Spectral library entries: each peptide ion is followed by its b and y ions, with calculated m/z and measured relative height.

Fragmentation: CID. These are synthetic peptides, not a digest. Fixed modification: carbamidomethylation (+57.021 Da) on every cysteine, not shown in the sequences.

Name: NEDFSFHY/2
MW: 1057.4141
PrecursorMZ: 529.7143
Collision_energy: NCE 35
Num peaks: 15
182.081 70 y1
244.093 380 b2
319.140 100 y2
359.120 240 b3
439.177 100 b7++
466.208 180 y3
472.693 40 y7++
506.188 180 b4
553.241 450 y4
593.220 60 b5
700.309 400 y5
740.289 20 b6
815.336 999 y6
877.348 100 b7
944.378 30 y7

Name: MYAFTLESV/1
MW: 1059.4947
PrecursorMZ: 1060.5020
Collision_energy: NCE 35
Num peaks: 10
366.148 55 b3
447.245 14 y4
513.217 55 b4
548.293 139 y5
614.264 153 b5
695.361 208 y6
727.348 638 b6
766.398 153 y7
856.391 999 b7
943.423 930 b8

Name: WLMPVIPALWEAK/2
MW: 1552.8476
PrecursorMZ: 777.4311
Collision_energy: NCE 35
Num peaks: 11
300.171 180 b2
431.211 150 b3
562.329 100 y10++
627.849 390 y11++
740.416 110 b6
814.446 230 y7
927.530 60 y8
1021.590 10 b9
1026.598 20 y9
1123.651 999 y10
1254.692 190 y11

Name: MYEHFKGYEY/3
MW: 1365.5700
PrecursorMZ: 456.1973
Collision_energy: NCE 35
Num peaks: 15
182.081 290 y1
281.110 20 b4++
295.111 40 b2
418.692 10 b6++
447.202 30 b7++
472.219 50 y7++
474.187 10 y3
528.734 70 b8++
536.740 200 y8++
561.213 40 b4
593.255 889 b9++
618.272 999 y9++
659.304 10 y5
708.281 20 b5
806.372 20 y6

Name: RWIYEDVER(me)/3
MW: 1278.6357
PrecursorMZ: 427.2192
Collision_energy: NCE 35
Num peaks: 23
159.592 10 y2++
189.135 150 y1
209.126 90 y3++
228.640 20 b3++
266.640 380 y4++
310.171 460 b4++
318.177 899 y2
331.161 250 y5++
343.188 80 b2
374.692 999 b5++
412.693 500 y6++
417.246 430 y3
432.206 40 b6++
456.272 769 b3
469.235 170 y7++
481.740 559 b7++
532.273 999 y4
546.261 90 b8++
619.335 450 b4
661.315 390 y5
748.378 190 b5
824.378 20 y6
863.405 200 b6

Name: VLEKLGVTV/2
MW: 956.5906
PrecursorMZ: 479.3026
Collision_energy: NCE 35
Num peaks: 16
213.160 330 b2
219.134 150 y2
318.202 20 y3
342.202 50 b3
375.224 30 y4
420.763 230 b8++
429.768 100 y8++
470.297 390 b4
488.308 30 y5
583.381 40 b5
616.403 130 y6
640.403 30 b6
739.471 210 b7
745.445 999 y7
840.519 100 b8
858.529 60 y8

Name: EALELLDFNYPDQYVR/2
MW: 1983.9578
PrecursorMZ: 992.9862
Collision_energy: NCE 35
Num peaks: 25
437.251 50 y3
443.214 20 b4
556.298 60 b5
565.309 50 y4
669.382 70 b6
680.336 20 y5
771.883 20 y12++
777.389 999 y6
784.409 70 b7
836.404 30 y13++
892.946 30 y14++
928.465 20 y15++
931.477 100 b8
940.452 360 y7
1045.520 100 b9
1054.495 280 y8
1201.564 190 y9
1208.583 400 b10
1316.591 340 y10
1420.663 10 b12
1429.675 130 y11
1542.759 50 y12
1548.722 40 b13
1711.785 30 b14
1810.853 50 b15

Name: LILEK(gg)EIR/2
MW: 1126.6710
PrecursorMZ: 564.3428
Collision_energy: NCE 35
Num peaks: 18
175.119 50 y1
227.175 190 b2
288.203 160 y2
330.195 10 y4++
340.259 50 b3
356.224 20 b5++
394.717 40 y5++
417.246 100 y3
451.259 999 y6++
469.302 50 b4
507.801 130 y7++
659.383 240 y4
711.440 50 b5
788.426 310 y5
840.483 110 b6
901.510 709 y6
953.567 110 b7
1014.594 10 y7

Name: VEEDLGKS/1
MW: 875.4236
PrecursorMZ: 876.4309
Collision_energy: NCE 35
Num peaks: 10
291.166 60 y3
358.161 60 b3
404.250 140 y4
473.188 100 b4
519.277 90 y5
586.272 280 b5
643.293 370 b6
648.320 280 y6
771.388 999 b7
777.362 30 y7

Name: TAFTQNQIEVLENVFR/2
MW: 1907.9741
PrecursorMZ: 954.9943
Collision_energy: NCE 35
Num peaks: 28
320.160 57 b3
322.187 143 y2
421.208 143 b4
503.272 57 y8++
535.299 371 y4
549.267 114 b5
663.310 143 b6
664.341 685 y5
680.865 57 y11++
744.894 342 y12++
777.425 999 y6
791.368 171 b7
795.418 285 y13++
868.952 828 y14++
876.494 514 y7
904.452 371 b8
1005.536 856 y8
1033.495 143 b9
1118.620 542 y9
1132.563 371 b10
1245.647 228 b11
1246.679 457 y10
1360.722 485 y11
1374.690 171 b12
1488.733 257 b13
1587.801 200 b14
1589.828 86 y13
1734.870 143 b15

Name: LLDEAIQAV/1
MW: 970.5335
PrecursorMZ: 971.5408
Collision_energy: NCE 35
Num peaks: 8
342.202 30 b3
430.266 30 y4
471.245 10 b4
542.282 220 b5
655.366 360 b6
745.373 20 y7
783.425 420 b7
854.462 999 b8

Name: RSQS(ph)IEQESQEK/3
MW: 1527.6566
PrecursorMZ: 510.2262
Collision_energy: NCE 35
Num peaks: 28
147.113 20 y1
244.140 20 b2
246.127 10 y4++
270.102 70 b4++
276.155 160 y2
310.648 50 y5++
326.644 250 b5++
372.199 10 b3
374.677 599 y6++
391.166 470 b6++
404.214 170 y3
439.199 569 y7++
455.195 250 b7++
491.246 999 y4
495.741 150 y8++
519.716 360 b8++
539.197 270 b4
563.232 160 b9++
579.240 10 y9++
620.289 709 y5
627.262 130 b10++
643.269 70 y10++
652.281 480 b5
691.783 200 b11++
748.347 749 y6
781.324 320 b6
877.390 430 y7
909.383 40 b7

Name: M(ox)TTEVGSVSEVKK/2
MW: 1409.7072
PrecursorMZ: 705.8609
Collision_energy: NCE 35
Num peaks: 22
249.090 86 b2
275.208 52 y2
374.276 52 y3
466.774 34 y9++
479.181 121 b4
503.319 34 y4
531.295 34 y10++
578.249 86 b5
581.819 121 y11++
590.351 172 y5
632.808 34 b12++
689.419 103 y6
776.451 138 y7
821.371 17 b8
833.473 999 y8
932.541 482 y9
1037.446 34 b10
1061.584 241 y10
1136.514 34 b11
1162.631 224 y11
1263.679 34 y12
1264.609 52 b12

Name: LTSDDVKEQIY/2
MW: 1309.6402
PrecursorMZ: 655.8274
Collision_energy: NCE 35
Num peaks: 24
215.139 131 b2
295.165 190 y2
380.198 12 b7++
390.219 12 y6++
417.198 226 b4
423.224 24 y3
444.719 36 b8++
508.748 500 b9++
532.225 155 b5
548.761 107 y9++
552.266 48 y4
565.290 999 b10++
599.285 95 y10++
631.293 880 b6
680.361 440 y5
759.388 59 b7
779.430 190 y6
888.431 95 b8
894.457 107 y7
1009.484 83 y8
1016.490 701 b9
1096.516 559 y9
1129.573 404 b10
1197.563 24 y10